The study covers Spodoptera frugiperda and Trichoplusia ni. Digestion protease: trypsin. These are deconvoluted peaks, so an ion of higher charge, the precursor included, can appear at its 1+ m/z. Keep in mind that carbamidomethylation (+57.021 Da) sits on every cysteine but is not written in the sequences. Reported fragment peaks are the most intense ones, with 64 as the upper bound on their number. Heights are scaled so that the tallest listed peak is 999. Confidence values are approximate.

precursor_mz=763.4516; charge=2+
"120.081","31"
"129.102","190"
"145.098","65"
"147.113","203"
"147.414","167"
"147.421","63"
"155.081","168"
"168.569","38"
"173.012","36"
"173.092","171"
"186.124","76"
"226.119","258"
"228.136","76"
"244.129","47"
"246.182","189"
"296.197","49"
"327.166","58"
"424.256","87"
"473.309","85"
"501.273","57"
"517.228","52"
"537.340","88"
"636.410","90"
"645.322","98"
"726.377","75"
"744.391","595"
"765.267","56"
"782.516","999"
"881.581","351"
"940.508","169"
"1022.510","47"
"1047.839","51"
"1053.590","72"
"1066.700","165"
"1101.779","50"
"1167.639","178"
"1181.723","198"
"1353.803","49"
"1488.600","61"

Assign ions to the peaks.
- 782.516: y7
- 744.391: b8
- 881.581: y8
- 226.119: b3-H2O
- 147.113: y1
- 1181.723: y11
- 129.102: y1-H2O
- 246.182: y2
- 1167.639: b12
- 173.092: b2
- 940.508: b10
- 155.081: b2-H2O
- 1066.700: y10
- 645.322: b7
- 636.410: int. PVINIV
- 537.340: int. PVINI
- 424.256: int. PVIN
- 473.309: y4
- 186.124: int. GK
- 228.136: int. IN
- 726.377: b8-H2O
- 1053.590: b11
- 145.098: a2
- 327.166: b4-H2O
- 517.228: b6
- 296.197: int. VPV
- 1353.803: y13
- 244.129: b3

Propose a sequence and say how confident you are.
ATATDGKVPVINIVK - very strong

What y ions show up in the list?
y1, y2, y4, y7, y8, y10, y11 and y13.

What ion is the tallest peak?
m/z 782.516 is due to y7, that is, the last 7 residues (PVINIVK), charge 1+.

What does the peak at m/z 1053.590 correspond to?
m/z 1053.590 is b11: the first 11 residues (ATATDGKVPVI), charge 1+.

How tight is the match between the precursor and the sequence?
Calculated m/z: 763.4510; error: +0.7 ppm.